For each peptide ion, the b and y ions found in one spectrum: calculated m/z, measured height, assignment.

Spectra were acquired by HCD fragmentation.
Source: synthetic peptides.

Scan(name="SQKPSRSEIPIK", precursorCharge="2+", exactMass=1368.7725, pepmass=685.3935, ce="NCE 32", peak_list=[
    (147.1128, 45, "y1"),
    (216.0979, 30, "b2"),
    (260.1969, 10, "y2"),
    (357.2496, 95, "y3"),
    (450.7303, 9, "b8^2+"),
    (470.3337, 15, "y4"),
    (507.2724, 15, "b9^2+"),
    (513.8007, 7, "y9^2+"),
    (555.7988, 58, "b10^2+"),
    (577.8482, 11, "y10^2+"),
    (612.3408, 18, "b11^2+"),
    (900.4534, 64, "b8"),
    (1013.5374, 100, "b9"),
    (1026.5942, 72, "y9"),
    (1154.6892, 14, "y10"),
    (1223.6743, 24, "b11")
])

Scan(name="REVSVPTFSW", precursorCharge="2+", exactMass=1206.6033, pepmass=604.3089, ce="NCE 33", peak_list=[
    (205.0972, 90, "y1"),
    (286.1510, 2, "b2"),
    (292.1292, 100, "y2"),
    (334.6899, 3, "b6^2+"),
    (385.2138, 6, "b7^2+"),
    (385.2194, 6, "b3"),
    (439.1976, 7, "y3"),
    (458.7480, 1, "b8^2+"),
    (472.2514, 13, "b4"),
    (502.2640, 2, "b9^2+"),
    (540.2453, 1, "y4"),
    (571.3198, 93, "b5"),
    (637.2980, 20, "y5"),
    (668.3726, 1, "b6"),
    (736.3665, 1, "y6"),
    (769.4203, 39, "b7"),
    (916.4887, 35, "b8"),
    (1003.5208, 31, "b9")
])

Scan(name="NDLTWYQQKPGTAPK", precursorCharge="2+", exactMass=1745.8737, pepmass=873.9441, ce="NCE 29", peak_list=[
    (147.1128, 7, "y1"),
    (230.0771, 43, "b2"),
    (244.1656, 57, "y2"),
    (315.2027, 11, "y3"),
    (343.1612, 41, "b3"),
    (444.2089, 40, "b4"),
    (473.2718, 5, "y5"),
    (559.3036, 12, "y10^2+"),
    (570.3246, 100, "y6"),
    (630.2882, 8, "b5"),
    (652.3433, 26, "y11^2+"),
    (698.4196, 25, "y7"),
    (702.8671, 30, "y12^2+"),
    (759.4092, 27, "y13^2+"),
    (793.3515, 8, "b6"),
    (816.9227, 7, "y14^2+"),
    (826.4781, 24, "y8"),
    (921.4101, 6, "b7"),
    (954.5367, 36, "y9"),
    (1049.4686, 5, "b8"),
    (1117.6000, 77, "y10"),
    (1274.6165, 3, "b10"),
    (1303.6793, 47, "y11"),
    (1404.7271, 28, "y12"),
    (1432.6855, 3, "b12"),
    (1503.7227, 11, "b13"),
    (1517.8110, 3, "y13")
])

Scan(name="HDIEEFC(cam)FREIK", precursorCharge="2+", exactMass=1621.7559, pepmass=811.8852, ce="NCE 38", peak_list=[
    (147.1128, 4, "y1"),
    (253.0931, 100, "b2"),
    (260.1969, 2, "y2"),
    (366.1772, 13, "b3"),
    (389.2395, 1, "y3"),
    (495.2198, 9, "b4"),
    (500.2577, 1, "y7^2+"),
    (545.3406, 3, "y4"),
    (617.7691, 2, "b9^2+"),
    (624.2624, 4, "b5"),
    (629.3002, 1, "y9^2+"),
    (682.2904, 4, "b10^2+"),
    (685.8423, 1, "y10^2+"),
    (692.4090, 5, "y5"),
    (738.8325, 2, "b11^2+"),
    (743.3558, 2, "y11^2+"),
    (771.3308, 2, "b6"),
    (852.4396, 7, "y6"),
    (931.3615, 1, "b7"),
    (999.5081, 16, "y7"),
    (1128.5507, 15, "y8"),
    (1234.5310, 1, "b9"),
    (1257.5933, 21, "y9"),
    (1363.5736, 1, "b10"),
    (1370.6772, 26, "y10"),
    (1485.7042, 23, "y11")
])

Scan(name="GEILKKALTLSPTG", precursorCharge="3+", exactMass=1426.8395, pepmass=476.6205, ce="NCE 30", peak_list=[
    (177.0870, 19, "y2"),
    (187.0713, 100, "b2"),
    (274.1397, 13, "y3"),
    (300.1554, 75, "b3"),
    (361.1718, 3, "y4"),
    (370.7369, 8, "b7^2+"),
    (413.2395, 13, "b4"),
    (427.2789, 4, "b8^2+"),
    (477.8028, 6, "b9^2+"),
    (534.3448, 12, "b10^2+"),
    (577.8608, 47, "b11^2+"),
    (621.3950, 12, "y12^2+"),
    (626.3872, 9, "b12^2+"),
    (669.4294, 4, "b6"),
    (676.9110, 4, "b13^2+"),
    (740.4665, 8, "b7"),
    (853.5505, 5, "b8"),
    (954.5983, 5, "b9")
])

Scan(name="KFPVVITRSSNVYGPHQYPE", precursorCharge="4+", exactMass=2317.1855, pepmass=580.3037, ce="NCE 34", peak_list=[
    (148.0604, 30, "y1"),
    (245.1132, 100, "y2"),
    (276.1707, 30, "b2"),
    (373.2234, 1, "b3"),
    (385.6770, 1, "y6^2+"),
    (408.1765, 2, "y3"),
    (471.3002, 1, "b8^2+"),
    (472.2918, 3, "b4"),
    (495.7194, 1, "y8^2+"),
    (558.3322, 3, "b10^2+"),
    (571.3602, 2, "b5"),
    (594.9932, 13, "b16^3+"),
    (615.3537, 25, "b11^2+"),
    (637.6794, 20, "b17^3+"),
    (649.3304, 1, "y17^3+"),
    (664.8879, 15, "b12^2+"),
    (673.2940, 1, "y5"),
    (692.0338, 7, "b18^3+"),
    (724.3847, 1, "b19^3+"),
    (774.9303, 2, "b14^2+"),
    (827.3682, 3, "y7"),
    (874.4235, 1, "y15^2+"),
    (891.9861, 9, "b16^2+"),
    (973.4919, 3, "y17^2+"),
    (990.4316, 2, "y8")
])

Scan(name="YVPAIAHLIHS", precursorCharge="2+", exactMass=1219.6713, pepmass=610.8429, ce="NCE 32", peak_list=[
    (106.0499, 1, "y1"),
    (243.1088, 16, "y2"),
    (263.1390, 10, "b2"),
    (303.6715, 1, "y5^2+"),
    (339.1901, 1, "y6^2+"),
    (356.1928, 5, "y3"),
    (360.1918, 1, "b3"),
    (395.7321, 7, "y7^2+"),
    (431.2507, 8, "y8^2+"),
    (469.2769, 5, "y4"),
    (479.7771, 100, "y9^2+"),
    (529.3113, 2, "y10^2+"),
    (606.3358, 13, "y5"),
    (677.3729, 19, "y6"),
    (790.4570, 14, "y7"),
    (861.4941, 11, "y8"),
    (865.4930, 1, "b8"),
    (958.5469, 39, "y9"),
    (978.5771, 1, "b9")
])

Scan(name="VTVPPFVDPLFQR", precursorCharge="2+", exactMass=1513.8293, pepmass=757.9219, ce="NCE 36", peak_list=[
    (175.1190, 6, "y1"),
    (201.1234, 5, "b2"),
    (300.1918, 1, "b3"),
    (450.2459, 1, "y3"),
    (559.8033, 13, "y9^2+"),
    (608.3297, 37, "y10^2+"),
    (660.3828, 100, "y5"),
    (775.4097, 12, "y6"),
    (874.4781, 14, "y7"),
    (1021.5466, 15, "y8"),
    (1118.5994, 25, "y9"),
    (1215.6521, 14, "y10")
])

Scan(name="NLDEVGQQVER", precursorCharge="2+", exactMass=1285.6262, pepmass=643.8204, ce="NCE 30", peak_list=[
    (175.1190, 24, "y1"),
    (228.1343, 51, "b2"),
    (304.1616, 12, "y2"),
    (330.1772, 2, "y5^2+"),
    (343.1612, 20, "b3"),
    (403.2299, 7, "y3"),
    (408.2221, 3, "y7^2+"),
    (472.2038, 24, "b4"),
    (530.2569, 2, "y9^2+"),
    (531.2885, 12, "y4"),
    (571.2722, 8, "b5"),
    (586.7990, 5, "y10^2+"),
    (628.2937, 3, "b6"),
    (659.3471, 11, "y5"),
    (716.3686, 100, "y6"),
    (756.3522, 3, "b7"),
    (815.4370, 37, "y7"),
    (944.4796, 29, "y8"),
    (1059.5065, 69, "y9")
])